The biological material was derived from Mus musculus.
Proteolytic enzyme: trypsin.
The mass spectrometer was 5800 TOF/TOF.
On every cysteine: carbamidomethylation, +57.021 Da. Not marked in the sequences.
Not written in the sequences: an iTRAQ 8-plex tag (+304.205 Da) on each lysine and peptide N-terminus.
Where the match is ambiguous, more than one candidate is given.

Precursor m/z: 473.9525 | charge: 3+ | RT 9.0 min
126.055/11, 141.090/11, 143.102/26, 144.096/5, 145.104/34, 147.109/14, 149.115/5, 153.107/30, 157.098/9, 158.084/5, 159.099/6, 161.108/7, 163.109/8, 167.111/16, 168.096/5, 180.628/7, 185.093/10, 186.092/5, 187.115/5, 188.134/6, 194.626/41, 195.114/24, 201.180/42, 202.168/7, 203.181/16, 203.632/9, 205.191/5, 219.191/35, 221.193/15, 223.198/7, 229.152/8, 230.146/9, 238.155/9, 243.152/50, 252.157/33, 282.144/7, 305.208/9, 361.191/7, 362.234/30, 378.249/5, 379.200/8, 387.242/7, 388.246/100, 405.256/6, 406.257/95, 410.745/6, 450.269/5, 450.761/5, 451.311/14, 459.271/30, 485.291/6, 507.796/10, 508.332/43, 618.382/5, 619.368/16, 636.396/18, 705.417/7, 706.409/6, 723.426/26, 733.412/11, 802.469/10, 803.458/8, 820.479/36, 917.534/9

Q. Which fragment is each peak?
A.
m/z 451.311: y(1)+
m/z 508.332: y(2)+
m/z 636.396: y(3)+
m/z 723.426: y(4)+
m/z 820.479: y(5)+
m/z 410.745: y(5)++
m/z 917.534: y(6)+
m/z 459.271: y(6)++
m/z 507.796: y(7)++
m/z 406.257: b(1)+
m/z 618.382: y(3)-H2O+
m/z 619.368: y(3)-NH3+
m/z 705.417: y(4)-H2O+
m/z 706.409: y(4)-NH3+
m/z 802.469: y(5)-H2O+
m/z 803.458: y(5)-NH3+
m/z 450.269: y(6)-H2O++
m/z 450.761: y(6)-NH3++
m/z 485.291: b(2)-H2O+
m/z 282.144: int PPS
m/z 379.200: int PPPS
m/z 305.208: whole tag

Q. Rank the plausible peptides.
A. TPPPSQGK (0.99)

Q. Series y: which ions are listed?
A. y1, y2, y3, y4, y5, y6 and y7.

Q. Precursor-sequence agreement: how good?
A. The error is +1.0 ppm relative to the theoretical m/z of 473.9520.